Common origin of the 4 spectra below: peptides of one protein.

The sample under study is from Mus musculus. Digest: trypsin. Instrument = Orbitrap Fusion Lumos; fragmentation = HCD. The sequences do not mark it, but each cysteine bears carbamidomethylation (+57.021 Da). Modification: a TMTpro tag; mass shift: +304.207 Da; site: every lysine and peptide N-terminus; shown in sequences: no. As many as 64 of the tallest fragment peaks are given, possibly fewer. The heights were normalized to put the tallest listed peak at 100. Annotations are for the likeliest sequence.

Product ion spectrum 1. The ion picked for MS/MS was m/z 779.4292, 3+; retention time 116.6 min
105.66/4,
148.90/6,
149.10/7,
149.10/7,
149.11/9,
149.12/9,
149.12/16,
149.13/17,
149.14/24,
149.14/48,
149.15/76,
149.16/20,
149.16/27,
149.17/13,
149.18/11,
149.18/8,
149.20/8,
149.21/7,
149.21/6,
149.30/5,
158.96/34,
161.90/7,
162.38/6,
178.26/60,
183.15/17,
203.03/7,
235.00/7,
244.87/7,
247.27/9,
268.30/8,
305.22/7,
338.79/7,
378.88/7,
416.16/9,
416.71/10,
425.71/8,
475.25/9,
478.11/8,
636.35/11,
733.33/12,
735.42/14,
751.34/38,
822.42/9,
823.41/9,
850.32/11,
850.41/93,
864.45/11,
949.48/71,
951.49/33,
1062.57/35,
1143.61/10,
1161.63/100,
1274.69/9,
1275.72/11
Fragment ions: 636.35: y5 | 735.42: y6 +V | 864.45: y7 +E | 951.49: y8 +S | 1161.63: y10 +PL | 751.34: b4 | 850.41: b5 +V | 949.48: b6 +V | 1062.57: b7 +L | 733.33: b4-H2O | 822.42: a5 | 305.22: tag ion | 823.41: a5 13C
Sequence: EDDSVVLIPLSEVFQVSR (prob. 0.99)

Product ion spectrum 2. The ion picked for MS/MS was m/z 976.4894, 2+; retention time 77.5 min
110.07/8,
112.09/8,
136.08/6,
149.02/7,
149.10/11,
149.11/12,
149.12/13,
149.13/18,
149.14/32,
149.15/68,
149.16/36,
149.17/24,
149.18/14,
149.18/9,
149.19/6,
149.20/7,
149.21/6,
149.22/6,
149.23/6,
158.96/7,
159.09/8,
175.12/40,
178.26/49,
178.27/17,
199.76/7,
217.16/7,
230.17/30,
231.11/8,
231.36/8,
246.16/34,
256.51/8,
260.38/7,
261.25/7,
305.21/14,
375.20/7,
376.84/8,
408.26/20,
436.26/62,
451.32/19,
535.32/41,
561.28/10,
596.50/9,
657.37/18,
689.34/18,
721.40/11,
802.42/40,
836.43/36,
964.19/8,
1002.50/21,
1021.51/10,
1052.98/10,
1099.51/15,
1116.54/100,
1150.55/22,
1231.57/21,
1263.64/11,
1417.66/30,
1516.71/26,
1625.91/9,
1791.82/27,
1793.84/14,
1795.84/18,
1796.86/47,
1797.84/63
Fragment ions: 175.12: y1 +R | 246.16: y2 +A | 375.20: y3 +E | 561.28: y4 +W | 689.34: y5 +Q | 802.42: y6 +I | 1002.50: y8 +AE | 1116.54: y9 +N | 1231.57: y10 +D | 1417.66: y11 +W | 1516.71: y12 +V | 436.26: b1 +M | 535.32: b2 +V | 721.40: b3 +W | 836.43: b4 +D | 1021.51: b6 +NA | 1150.55: b7 +E | 1263.64: b8 +I | 1099.51: y9-NH3 | 408.26: a1 | 112.09: R-NH3 immonium | 159.09: W immonium | 305.21: tag ion
Sequence: MVWDNAEIQWEAR (prob. 0.99)

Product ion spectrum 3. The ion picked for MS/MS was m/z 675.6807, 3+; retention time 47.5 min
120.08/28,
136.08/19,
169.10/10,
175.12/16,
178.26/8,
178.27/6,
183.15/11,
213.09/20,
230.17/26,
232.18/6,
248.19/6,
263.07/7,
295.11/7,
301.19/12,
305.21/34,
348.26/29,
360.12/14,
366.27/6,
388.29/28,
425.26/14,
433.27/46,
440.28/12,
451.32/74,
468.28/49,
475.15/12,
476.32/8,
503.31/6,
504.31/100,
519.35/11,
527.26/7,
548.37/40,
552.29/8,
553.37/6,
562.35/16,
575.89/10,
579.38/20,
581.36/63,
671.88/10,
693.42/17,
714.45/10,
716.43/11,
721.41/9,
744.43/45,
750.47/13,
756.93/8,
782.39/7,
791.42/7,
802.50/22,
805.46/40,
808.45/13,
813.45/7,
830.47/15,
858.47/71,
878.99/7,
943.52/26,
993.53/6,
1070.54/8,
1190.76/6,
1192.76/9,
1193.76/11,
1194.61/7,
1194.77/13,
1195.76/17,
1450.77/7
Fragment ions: 451.32: y1 +K | 579.38: y2 +Q | 693.42: y3 +N | 808.45: y4 +D | 468.28: b1 +Y | 581.36: b2 +L | 744.43: b3 +Y | 858.47: b4 +N | 1070.54: b6 +PD | 562.35: y2-NH3 | 791.42: y4-NH3 | 440.28: a1 | 553.37: a2 | 716.43: a3 | 830.47: a4 | 360.12: PDM(+15.99) internal | 475.15: PDM(+15.99)D internal | 136.08: Y immonium | 305.21: tag ion
Sequence: YLYNPDM(+15.99)DNQK (prob. 0.99)

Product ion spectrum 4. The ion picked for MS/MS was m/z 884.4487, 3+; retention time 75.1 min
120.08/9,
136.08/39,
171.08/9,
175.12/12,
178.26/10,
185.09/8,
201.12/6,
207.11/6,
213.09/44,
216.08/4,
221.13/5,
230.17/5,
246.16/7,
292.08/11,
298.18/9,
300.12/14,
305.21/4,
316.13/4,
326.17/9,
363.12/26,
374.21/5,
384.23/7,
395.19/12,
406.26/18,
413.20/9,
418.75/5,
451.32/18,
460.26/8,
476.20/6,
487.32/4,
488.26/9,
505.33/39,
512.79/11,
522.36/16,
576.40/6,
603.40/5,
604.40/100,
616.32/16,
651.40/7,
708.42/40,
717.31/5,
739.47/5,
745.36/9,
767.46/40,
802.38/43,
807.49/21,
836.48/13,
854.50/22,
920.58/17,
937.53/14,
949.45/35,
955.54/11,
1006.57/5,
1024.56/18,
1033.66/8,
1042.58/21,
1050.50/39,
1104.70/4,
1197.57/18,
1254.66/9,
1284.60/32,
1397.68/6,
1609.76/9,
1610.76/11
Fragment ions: 175.12: y1 +R | 246.16: y2 +A | 374.21: y3 +Q | 488.26: y4 +N | 616.32: y5 +Q | 745.36: y6 +E | 802.38: y7 +G | 949.45: y8 +F | 1050.50: y9 +T | 1197.57: y10 +F | 1284.60: y11 +S | 1397.68: y12 +I | 1609.76: y14 +PD | 406.26: b1 +T | 505.33: b2 +V | 604.40: b3 +V | 767.46: b4 +Y | 854.50: b5 +S | 955.54: b6 +T | 1042.58: b7 +S | 1254.66: b9 +PD | 487.32: b2-H2O | 836.48: b5-H2O | 937.53: b6-H2O | 1024.56: b7-H2O | 576.40: a3 | 739.47: a4 | 185.09: SP internal | 201.12: IS internal | 213.09: PD internal | 300.12: SPD internal | 326.17: PDI internal | 413.20: SPDI internal | 120.08: F immonium | 136.08: Y immonium | 305.21: tag ion | 1610.76: y14 13C
Sequence: TVVYSTSPDISFTFGEQNQAR (prob. 0.99)

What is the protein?
Ecto-ADP-ribosyltransferase 3 (Art3, Q8R2G4).

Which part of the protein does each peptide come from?
MVWDNAEIQWEAR (68-80), TVVYSTSPDISFTFGEQNQAR (159-179), EDDSVVLIPLSEVFQVSR (217-234), YLYNPDMDNQK (277-287).

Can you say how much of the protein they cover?
63 of 371 residues; coverage 17%.